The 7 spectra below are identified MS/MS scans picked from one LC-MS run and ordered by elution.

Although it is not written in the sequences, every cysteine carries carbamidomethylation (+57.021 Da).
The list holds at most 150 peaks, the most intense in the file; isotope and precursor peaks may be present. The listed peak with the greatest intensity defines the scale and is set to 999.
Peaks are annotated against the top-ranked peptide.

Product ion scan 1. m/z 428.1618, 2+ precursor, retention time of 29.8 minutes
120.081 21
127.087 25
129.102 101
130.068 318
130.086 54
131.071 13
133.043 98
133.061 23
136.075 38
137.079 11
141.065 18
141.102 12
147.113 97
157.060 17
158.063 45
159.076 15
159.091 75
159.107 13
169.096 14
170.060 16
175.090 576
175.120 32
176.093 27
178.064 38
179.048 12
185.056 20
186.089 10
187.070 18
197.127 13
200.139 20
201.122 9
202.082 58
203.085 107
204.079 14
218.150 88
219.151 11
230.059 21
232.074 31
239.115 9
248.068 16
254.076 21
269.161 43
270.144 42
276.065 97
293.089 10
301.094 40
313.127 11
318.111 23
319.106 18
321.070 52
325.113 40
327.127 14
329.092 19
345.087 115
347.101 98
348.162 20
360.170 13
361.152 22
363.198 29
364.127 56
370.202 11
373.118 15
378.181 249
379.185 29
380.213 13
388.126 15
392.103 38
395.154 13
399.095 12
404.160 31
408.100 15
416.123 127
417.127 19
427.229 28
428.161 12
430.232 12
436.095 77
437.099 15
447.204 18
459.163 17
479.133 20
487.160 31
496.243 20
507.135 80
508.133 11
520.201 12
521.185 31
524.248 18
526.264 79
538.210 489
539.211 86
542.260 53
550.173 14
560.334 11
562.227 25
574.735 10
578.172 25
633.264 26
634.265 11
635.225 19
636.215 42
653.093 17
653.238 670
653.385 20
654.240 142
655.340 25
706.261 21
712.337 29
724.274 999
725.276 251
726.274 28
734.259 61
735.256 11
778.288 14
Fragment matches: [(147.113, "y1 +K"), (218.150, "y2 +A"), (378.181, "y3 +C"), (538.210, "y4 +C"), (653.238, "y5 +D"), (724.274, "y6 +A"), (203.085, "b2 +MA"), (318.111, "b3 +D"), (129.102, "y1-H2O"), (130.086, "y1-NH3"), (200.139, "y2-H2O"), (201.122, "y2-NH3"), (360.170, "y3-H2O"), (361.152, "y3-NH3"), (520.201, "y4-H2O"), (521.185, "y4-NH3"), (635.225, "y5-H2O"), (636.215, "y5-NH3"), (706.261, "y6-H2O"), (175.090, "a2"), (428.161, "precursor++"), (159.076, "internal-AD-CO"), (187.070, "internal-AD"), (204.079, "internal-CA-CO"), (232.074, "internal-CA"), (248.068, "internal-DC-CO"), (276.065, "internal-DC"), (321.070, "internal-CC"), (347.101, "internal-ADC"), (392.103, "internal-CCA"), (436.095, "internal-DCC"), (507.135, "internal-ADCC"), (133.043, "imm(C(cam))"), (176.093, "a2 isotope"), (219.151, "y2 isotope"), (379.185, "y3 isotope"), (437.099, "internal-DCC isotope"), (539.211, "y4 isotope"), (654.240, "y5 isotope"), (725.276, "y6 isotope"), (726.274, "y6 2nd isotope")]
Peptide: MADCCAK (confident, 99%)
Calculated monoisotopic mass: 854.3085 Da; Share of listed intensity explained: 69%; Backbone bonds with an ion: 6 of 6; Specificity: one end was not made by the enzyme; Order not shown by the fragments: none

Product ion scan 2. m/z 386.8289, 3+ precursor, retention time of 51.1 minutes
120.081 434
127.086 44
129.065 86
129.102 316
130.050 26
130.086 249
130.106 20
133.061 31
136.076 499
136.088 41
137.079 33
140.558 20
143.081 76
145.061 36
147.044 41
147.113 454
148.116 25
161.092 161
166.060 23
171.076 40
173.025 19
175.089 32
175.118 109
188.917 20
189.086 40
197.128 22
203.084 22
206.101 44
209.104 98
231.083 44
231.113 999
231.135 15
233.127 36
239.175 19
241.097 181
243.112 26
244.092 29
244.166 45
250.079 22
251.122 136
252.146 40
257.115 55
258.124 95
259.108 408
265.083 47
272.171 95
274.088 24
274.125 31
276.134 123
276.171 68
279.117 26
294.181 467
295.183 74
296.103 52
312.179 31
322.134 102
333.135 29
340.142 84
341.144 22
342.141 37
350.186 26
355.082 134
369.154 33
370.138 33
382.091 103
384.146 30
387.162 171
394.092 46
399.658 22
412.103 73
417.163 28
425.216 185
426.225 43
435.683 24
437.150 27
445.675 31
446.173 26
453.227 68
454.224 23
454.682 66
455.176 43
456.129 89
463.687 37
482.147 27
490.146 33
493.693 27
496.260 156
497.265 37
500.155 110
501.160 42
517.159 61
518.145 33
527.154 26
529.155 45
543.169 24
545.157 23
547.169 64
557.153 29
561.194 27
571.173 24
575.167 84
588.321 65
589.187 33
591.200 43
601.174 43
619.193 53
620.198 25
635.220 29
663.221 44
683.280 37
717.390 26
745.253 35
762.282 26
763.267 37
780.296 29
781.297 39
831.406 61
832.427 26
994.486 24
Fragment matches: [(147.113, "y1 +K"), (294.181, "y2 +F"), (425.216, "y3 +M"), (496.260, "y4 +A"), (399.658, "y6++ +D(al)Y"), (189.086, "b2 +TS"), (500.155, "b5 +TAD(al)"), (663.221, "b6 +Y"), (129.102, "y1-H2O"), (130.086, "y1-NH3"), (276.171, "y2-H2O"), (780.296, "y6-H2O"), (171.076, "b2-H2O"), (482.147, "b5-H2O"), (161.092, "a2"), (635.220, "a6"), (120.081, "imm(F)"), (136.076, "imm(Y)"), (130.106, "y1-H2O isotope"), (137.079, "imm(Y) isotope"), (148.116, "y1 isotope"), (295.183, "y2 isotope"), (497.265, "y4 isotope"), (501.160, "b5 isotope")]
Peptide: TSTADYAMFK plus an aluminium ion in place of three protons (+23.958 Da), site not determined (probable, 90%)

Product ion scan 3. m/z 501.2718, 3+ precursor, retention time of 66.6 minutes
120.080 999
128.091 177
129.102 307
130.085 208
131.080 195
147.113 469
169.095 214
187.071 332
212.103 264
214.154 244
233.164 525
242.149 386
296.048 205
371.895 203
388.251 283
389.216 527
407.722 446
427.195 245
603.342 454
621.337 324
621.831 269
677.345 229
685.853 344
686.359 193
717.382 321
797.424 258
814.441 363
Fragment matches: [(147.113, "y1 +K"), (388.251, "y3 +LQ"), (603.342, "y5 +SQ"), (717.382, "y6 +N"), (814.441, "y7 +P"), (407.722, "y7++"), (621.337, "y11++"), (389.216, "b3 +FLQ"), (129.102, "y1-H2O"), (130.085, "y1-NH3"), (797.424, "y7-NH3"), (233.164, "a2"), (187.071, "internal-GE"), (212.103, "internal-PN"), (214.154, "internal-LQ-CO"), (242.149, "internal-LQ"), (120.080, "imm(F)")]
Peptide: FLQIGEPNSQLQK (confident, 99%)
Calculated monoisotopic mass: 1500.7936 Da; Share of listed intensity explained: 75%; Backbone bonds with an ion: 7 of 12; Specificity: one end was not made by the enzyme; Order not shown by the fragments: F1-L2, I4-E6, S9-Q10, L11-Q12

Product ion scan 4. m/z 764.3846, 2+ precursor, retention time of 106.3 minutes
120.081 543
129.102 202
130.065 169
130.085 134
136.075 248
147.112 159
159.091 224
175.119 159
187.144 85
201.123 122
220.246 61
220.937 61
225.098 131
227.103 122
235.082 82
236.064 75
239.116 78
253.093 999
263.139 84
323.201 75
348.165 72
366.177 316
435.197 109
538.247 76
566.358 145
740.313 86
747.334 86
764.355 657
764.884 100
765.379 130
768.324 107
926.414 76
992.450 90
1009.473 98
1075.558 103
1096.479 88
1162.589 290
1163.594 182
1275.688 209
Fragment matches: [(147.112, "y1 +K"), (1075.558, "y8"), (1162.589, "y9 +S"), (253.093, "b2 +DH"), (366.177, "b3 +L"), (768.324, "b6 +SWE"), (129.102, "y1-H2O"), (130.085, "y1-NH3"), (235.082, "b2-H2O"), (348.165, "b3-H2O"), (435.197, "b4-H2O"), (225.098, "a2"), (201.123, "internal-LS"), (159.091, "imm(W)"), (1163.594, "y9 isotope")]
Peptide: DHLSWEWNLSIK (probable, 90%)
Calculated monoisotopic mass: 1526.7518 Da; Share of listed intensity explained: 47%; Backbone bonds with an ion: 5 of 11; Specificity: one end was not made by the enzyme; Order not shown by the fragments: D1-H2, W5-E6, W7-I11

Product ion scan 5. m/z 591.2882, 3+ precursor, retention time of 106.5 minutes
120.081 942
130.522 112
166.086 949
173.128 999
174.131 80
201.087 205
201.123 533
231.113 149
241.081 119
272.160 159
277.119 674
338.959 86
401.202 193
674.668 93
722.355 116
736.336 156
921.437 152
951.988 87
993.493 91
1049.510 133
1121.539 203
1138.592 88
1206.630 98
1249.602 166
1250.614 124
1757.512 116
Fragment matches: [(166.086, "y1 +F"), (201.123, "b2 +SL"), (272.160, "b3 +A"), (401.202, "b4 +E"), (993.493, "b10"), (1121.539, "b11 +Q"), (1249.602, "b12 +Q"), (277.119, "y2-H2O"), (173.128, "a2"), (201.087, "internal-AE"), (120.081, "imm(F)"), (174.131, "a2 isotope"), (1250.614, "b12 isotope")]
Peptide: SLAELGGHLDQQVEEF (probable, 90%)
Calculated monoisotopic mass: 1770.8424 Da; Share of listed intensity explained: 78%; Backbone bonds with an ion: 7 of 15; Specificity: one end was not made by the enzyme; Order not shown by the fragments: S1-L2, L5-D10, V13-E15

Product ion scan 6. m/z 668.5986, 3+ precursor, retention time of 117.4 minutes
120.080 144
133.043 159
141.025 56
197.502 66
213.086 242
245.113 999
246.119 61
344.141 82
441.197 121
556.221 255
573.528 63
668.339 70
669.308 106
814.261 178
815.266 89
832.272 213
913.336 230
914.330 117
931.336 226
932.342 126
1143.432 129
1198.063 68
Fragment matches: [(245.113, "y2 +PE"), (832.272, "b7"), (931.336, "b8 +V"), (1143.432, "b10 +PD"), (814.261, "b7-H2O"), (913.336, "b8-H2O"), (213.086, "internal-PD"), (441.197, "internal-PDID"), (556.221, "internal-PDIDD"), (669.308, "internal-PDIDDI"), (120.080, "imm(F)"), (133.043, "imm(C(cam))"), (246.119, "y2 isotope"), (815.266, "b7-H2O isotope"), (932.342, "b8 isotope")]
Peptide: DDFDHDSVPDIDDICPE (probable, 90%)
Calculated monoisotopic mass: 2002.7738 Da; Share of listed intensity explained: 86%; Backbone bonds with an ion: 4 of 16; Specificity: one end was not made by the enzyme; Order not shown by the fragments: D1-S7, P9-D10, I11-C15, P16-E17

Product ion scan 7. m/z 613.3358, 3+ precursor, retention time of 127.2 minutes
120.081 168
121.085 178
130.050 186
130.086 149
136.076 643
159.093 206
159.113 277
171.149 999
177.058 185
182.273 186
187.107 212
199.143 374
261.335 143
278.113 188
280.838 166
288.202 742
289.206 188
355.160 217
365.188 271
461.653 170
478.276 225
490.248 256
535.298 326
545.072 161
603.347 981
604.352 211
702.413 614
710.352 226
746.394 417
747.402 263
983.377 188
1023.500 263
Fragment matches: [(288.202, "y2 +LR"), (603.347, "y5 +ISD"), (702.413, "y6 +V"), (478.276, "b4"), (535.298, "b5 +G"), (746.394, "b7 +PN"), (1023.500, "b9 +YN"), (278.113, "internal-NY"), (136.076, "imm(Y)"), (289.206, "y2 isotope"), (604.352, "y5 isotope"), (747.402, "b7 isotope")]
Peptide: (carb)-IHALGPNYNLVISDLR (probable, 85%)
Calculated monoisotopic mass: 1836.9846 Da; Share of listed intensity explained: 51%; Backbone bonds with an ion: 7 of 15; Order not shown by the fragments: I1-L4, P6-N7, Y8-N9, I12-D14, L15-R16

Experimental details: Species of origin: Homo sapiens. Conditioned media (48 h supplement-free culture or L-PRF), 3 kDa ultrafiltration, BCA assay, 10 µg protein trypsin digested; 0.5 µg peptides on Ultimate 3000 nano-LC with Orbitrap Exploris 480, label-free quantitation. The sample: material: L-PRF conditioned medium; extract: conditioned medium, 3 kDa ultrafiltration. Enzyme: trypsin. Fragmented by HCD.